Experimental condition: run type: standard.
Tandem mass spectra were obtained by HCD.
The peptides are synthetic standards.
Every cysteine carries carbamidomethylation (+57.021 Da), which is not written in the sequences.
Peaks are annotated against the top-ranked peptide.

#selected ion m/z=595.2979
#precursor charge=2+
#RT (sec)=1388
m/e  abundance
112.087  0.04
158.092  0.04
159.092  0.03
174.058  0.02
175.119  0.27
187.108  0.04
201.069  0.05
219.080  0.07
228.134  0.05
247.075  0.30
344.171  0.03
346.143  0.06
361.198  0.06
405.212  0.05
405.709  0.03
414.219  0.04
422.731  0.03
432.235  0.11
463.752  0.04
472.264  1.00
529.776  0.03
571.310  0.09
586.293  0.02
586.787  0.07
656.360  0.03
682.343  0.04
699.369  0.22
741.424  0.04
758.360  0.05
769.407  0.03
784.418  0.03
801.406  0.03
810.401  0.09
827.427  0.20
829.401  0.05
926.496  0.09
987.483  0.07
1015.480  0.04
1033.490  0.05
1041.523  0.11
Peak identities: immonium R-NH3 112.087; y1-NH3 158.092; immonium W 159.092; y1 175.119; a2 219.080; VQ internal 228.134; b2 247.075; y2-NH3 344.171; b3 346.143; y2 361.198; y6-NH3++ 414.219; y6++ 422.731; y3 432.235; y7-NH3++ 463.752; y7++ 472.264; y8++ 529.776; y4-NH3 571.310; precursor-H2O++ 586.293; precursor-NH3++ 586.787; y5-NH3 699.369; b6 758.360; a7 801.406; y6-NH3 827.427; b7 829.401; y7-NH3 926.496; a8 987.483; b8 1015.480; y8-NH3 1041.523
Suggested sequence: MDVQQRAWR
Probability: 99%
Other contenders: n/a
Mods: none | Chemical formula: C50H80N18O14S | Calculated monoisotopic mass: 1188.5822 Da | Mass error: -0.8 ppm | Bond coverage: 6 of 8 | Observed mass: 1188.581 Da